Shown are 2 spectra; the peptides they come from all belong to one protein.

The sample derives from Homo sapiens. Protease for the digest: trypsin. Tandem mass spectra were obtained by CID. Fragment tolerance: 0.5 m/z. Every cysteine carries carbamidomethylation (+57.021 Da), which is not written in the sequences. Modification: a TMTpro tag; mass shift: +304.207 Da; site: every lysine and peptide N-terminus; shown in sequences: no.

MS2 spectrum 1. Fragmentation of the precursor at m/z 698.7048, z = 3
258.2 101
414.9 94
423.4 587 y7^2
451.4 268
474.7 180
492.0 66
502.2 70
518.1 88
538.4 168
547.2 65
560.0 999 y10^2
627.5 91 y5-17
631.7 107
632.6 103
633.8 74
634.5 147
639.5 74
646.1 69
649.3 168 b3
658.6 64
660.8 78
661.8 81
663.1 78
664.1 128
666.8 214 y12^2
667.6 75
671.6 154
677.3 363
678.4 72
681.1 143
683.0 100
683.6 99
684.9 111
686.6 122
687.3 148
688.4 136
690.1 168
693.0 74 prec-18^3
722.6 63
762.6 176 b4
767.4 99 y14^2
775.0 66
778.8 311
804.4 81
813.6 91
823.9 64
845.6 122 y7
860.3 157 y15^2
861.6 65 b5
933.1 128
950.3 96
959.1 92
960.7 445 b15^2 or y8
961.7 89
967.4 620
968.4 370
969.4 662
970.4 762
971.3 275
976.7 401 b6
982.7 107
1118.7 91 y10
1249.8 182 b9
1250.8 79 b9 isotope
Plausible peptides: {"AWSLVDSADNSEAIRR": "99%"}

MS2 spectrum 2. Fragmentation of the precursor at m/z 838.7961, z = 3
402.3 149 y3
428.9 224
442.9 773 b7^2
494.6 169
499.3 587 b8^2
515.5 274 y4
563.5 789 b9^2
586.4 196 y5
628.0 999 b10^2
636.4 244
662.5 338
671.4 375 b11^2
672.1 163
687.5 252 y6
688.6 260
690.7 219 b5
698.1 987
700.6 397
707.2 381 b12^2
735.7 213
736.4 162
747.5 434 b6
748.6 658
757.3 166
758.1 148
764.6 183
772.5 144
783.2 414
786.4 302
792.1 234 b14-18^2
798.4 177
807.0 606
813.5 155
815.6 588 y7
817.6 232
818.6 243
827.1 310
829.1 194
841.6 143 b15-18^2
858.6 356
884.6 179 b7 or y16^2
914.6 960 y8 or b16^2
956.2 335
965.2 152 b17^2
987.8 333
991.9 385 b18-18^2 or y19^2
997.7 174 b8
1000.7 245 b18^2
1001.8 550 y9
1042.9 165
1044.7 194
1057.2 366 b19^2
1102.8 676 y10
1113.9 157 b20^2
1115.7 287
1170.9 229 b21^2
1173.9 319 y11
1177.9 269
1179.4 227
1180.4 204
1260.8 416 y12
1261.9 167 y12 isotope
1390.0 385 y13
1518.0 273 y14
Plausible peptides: {"GAVASGHLQESATSVQTALLNR": "99%"}

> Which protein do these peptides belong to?
Aftiphilin (AFTPH, Q6ULP2).

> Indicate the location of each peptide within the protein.
AWSLVDSADNSEAIRR (334-349), GAVASGHLQESATSVQTALLNR (630-651).

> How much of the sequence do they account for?
38 of 936 residues, which is 4%.